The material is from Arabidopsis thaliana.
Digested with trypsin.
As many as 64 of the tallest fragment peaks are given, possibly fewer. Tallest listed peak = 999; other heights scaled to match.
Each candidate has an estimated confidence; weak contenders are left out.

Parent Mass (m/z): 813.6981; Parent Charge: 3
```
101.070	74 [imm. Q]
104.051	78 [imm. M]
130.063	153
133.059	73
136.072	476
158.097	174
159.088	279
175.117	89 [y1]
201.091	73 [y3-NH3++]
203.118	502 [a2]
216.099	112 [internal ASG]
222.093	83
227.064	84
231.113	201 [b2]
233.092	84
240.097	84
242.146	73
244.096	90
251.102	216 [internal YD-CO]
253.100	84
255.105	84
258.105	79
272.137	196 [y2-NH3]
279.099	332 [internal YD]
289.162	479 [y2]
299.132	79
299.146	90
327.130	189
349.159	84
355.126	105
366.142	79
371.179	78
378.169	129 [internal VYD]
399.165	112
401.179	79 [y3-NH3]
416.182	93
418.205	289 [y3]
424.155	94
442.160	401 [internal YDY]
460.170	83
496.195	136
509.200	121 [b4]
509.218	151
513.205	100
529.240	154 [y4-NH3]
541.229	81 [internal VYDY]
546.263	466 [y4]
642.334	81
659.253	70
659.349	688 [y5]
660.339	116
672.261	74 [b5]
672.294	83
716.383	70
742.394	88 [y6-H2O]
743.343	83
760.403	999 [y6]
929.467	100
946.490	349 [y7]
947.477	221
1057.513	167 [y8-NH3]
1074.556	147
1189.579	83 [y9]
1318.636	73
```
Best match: MVYDYYASGAEDQWTLQENR [99%]
PTMs: none
Theoretical neutral mass: 2438.0485 Da
Precursor error: +9.8 ppm
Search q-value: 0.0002
Measured neutral mass: 2438.072 Da